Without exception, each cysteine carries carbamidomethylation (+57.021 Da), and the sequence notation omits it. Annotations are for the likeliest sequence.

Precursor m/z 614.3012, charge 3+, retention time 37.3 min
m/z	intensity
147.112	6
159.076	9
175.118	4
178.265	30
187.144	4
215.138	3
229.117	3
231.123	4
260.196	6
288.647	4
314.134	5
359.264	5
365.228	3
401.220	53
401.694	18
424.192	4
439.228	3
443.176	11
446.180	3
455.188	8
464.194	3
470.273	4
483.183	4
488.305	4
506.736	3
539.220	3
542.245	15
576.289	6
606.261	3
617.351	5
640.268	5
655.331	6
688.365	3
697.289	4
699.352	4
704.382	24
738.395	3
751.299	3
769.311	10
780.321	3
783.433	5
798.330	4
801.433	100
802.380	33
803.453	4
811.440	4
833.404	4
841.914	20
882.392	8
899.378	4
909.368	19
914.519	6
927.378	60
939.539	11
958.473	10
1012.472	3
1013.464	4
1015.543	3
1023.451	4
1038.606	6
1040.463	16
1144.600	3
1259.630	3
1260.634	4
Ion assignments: 147.112 y1+; 159.076 b2+; 229.117 internal EV; 260.196 y2+; 314.134 internal PSE; 359.264 y3+; 401.220 y7++; 424.192 internal SAQH; 443.176 internal PSEE; 455.188 b9-H2O++; 464.194 b9++; 483.183 internal HDTE; 488.305 y4+; 542.245 internal PSEEV; 617.351 y5+; 655.331 internal PSEEVL; 697.289 b7+; 704.382 y6+; 780.321 b8-H2O+; 798.330 b8+; 801.433 y7+; 833.404 y15-NH3++; 841.914 y15++; 899.378 a9+; 909.368 b9-H2O+; 914.519 y8+; 927.378 b9+; 1012.472 a10+; 1040.463 b10+; 1144.600 y10+; 1259.630 y11+; 1260.634 y11+ iso1
First choice: SASAQHDTELPSEEVLK, probability 0.99
Calculated mass: 1839.8850 Da
Intensity explained: 66%
Bonds covered: 12 of 16
From protein: Reticulon (RTN3, A0A2I3LIZ9)

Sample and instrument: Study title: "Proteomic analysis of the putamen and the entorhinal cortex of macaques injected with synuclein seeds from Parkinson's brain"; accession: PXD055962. The sample: organism: Papio (baboon). The enzyme used for digestion was trypsin. Mass spectrometer: Orbitrap Fusion Lumos. Fragmentation method: HCD.